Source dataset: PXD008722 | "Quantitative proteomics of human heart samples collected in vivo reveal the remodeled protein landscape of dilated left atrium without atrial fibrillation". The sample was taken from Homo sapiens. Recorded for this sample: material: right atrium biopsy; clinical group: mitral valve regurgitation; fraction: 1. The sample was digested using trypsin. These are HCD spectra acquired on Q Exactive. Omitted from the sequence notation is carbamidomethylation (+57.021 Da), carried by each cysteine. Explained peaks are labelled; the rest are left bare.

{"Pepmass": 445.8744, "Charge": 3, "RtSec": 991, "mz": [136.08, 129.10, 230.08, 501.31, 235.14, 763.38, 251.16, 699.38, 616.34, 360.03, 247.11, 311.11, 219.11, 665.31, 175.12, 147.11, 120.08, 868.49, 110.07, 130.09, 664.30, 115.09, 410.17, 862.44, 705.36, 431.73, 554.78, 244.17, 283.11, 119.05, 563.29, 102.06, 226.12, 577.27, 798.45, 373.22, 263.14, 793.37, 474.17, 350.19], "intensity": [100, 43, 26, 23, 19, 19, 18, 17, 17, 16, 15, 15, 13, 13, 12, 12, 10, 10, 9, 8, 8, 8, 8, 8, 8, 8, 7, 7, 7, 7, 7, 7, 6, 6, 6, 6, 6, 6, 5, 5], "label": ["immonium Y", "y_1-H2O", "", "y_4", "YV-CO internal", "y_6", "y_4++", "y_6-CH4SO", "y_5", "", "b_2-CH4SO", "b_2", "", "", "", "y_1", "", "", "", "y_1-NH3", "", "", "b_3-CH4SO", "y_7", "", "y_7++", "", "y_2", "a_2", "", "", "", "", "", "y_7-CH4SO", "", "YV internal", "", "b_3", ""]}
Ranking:
1. YM(ox)YVM(ox)DTRPK (99%)
Elemental formula: C58H90N14O18S2 | Mass error: +1.1 ppm | Matched intensity: 65% | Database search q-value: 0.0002 | Protein match: Phosphatidylinositol-3,5-bisphosphate 3-phosphatase MTMR6 (MTMR6, Q9Y217) | Location: 233-242 | Taxon: Homo sapiens